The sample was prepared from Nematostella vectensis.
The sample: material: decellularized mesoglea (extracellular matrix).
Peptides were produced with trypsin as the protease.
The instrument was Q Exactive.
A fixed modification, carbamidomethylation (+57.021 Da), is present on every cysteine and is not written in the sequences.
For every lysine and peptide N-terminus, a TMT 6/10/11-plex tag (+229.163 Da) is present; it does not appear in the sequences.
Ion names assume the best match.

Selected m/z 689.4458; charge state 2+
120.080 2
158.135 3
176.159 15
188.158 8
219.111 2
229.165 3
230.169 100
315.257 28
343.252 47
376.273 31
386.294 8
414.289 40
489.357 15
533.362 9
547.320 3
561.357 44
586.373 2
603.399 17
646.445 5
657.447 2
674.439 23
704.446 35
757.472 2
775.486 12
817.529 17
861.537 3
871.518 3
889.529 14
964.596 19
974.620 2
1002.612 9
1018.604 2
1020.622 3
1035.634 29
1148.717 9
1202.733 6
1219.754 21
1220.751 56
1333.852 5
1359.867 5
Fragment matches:
m/z 376.27: y1
m/z 489.36: y2
m/z 603.40: y3
m/z 704.45: y4
m/z 817.53: y5
m/z 964.60: y6
m/z 1035.63: y7
m/z 343.25: b1
m/z 414.29: b2
m/z 561.36: b3
m/z 674.44: b4
m/z 775.49: b5
m/z 889.53: b6
m/z 1002.61: b7
m/z 586.37: y3-17
m/z 1018.60: y7-17
m/z 757.47: b5-18
m/z 871.52: b6-18
m/z 315.26: a1
m/z 386.29: a2
m/z 533.36: a3
m/z 646.45: a4
m/z 861.54: a6
m/z 974.62: a7
m/z 219.11: internal AF
m/z 120.08: Imm-F
m/z 230.17: intact tag
Best match: LAFITNLK, 99%
Modified residues: only the fixed ones
Theoretical neutral mass: 1376.8797 Da
Mass error: -1.9 ppm
Matched intensity: 79%
Cleavages seen: 7 of 7
Order not fixed by the main ion series: none